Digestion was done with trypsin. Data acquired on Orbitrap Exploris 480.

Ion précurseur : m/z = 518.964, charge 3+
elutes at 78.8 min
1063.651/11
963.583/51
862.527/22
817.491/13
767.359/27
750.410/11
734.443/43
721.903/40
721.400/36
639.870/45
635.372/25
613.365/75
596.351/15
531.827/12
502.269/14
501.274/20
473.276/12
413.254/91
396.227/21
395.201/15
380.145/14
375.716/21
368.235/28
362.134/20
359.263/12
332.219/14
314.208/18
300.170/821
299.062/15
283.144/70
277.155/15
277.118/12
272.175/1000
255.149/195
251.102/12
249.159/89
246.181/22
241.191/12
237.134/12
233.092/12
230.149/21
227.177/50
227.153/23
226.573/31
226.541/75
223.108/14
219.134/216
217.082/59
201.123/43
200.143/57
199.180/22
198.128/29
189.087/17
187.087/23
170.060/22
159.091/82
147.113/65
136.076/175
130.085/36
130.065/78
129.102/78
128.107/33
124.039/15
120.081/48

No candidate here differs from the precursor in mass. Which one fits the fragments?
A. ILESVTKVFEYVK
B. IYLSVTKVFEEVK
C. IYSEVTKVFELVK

Choose C, IYSEVTKVFELVK.

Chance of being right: 0.99
Peak labels:
m/z 120.081: immonium F
m/z 129.102: y1-H2O
m/z 130.085: y1-NH3
m/z 136.076: immonium Y
m/z 147.113: y1
m/z 246.181: y2
m/z 249.159: a2
m/z 277.155: b2
m/z 359.263: y3
m/z 531.827: y9++
m/z 596.351: y10++
m/z 635.372: y5
m/z 639.870: y11++
m/z 721.400: y12++
m/z 721.903: y12++ 13C
m/z 734.443: y6
m/z 862.527: y7
m/z 963.583: y8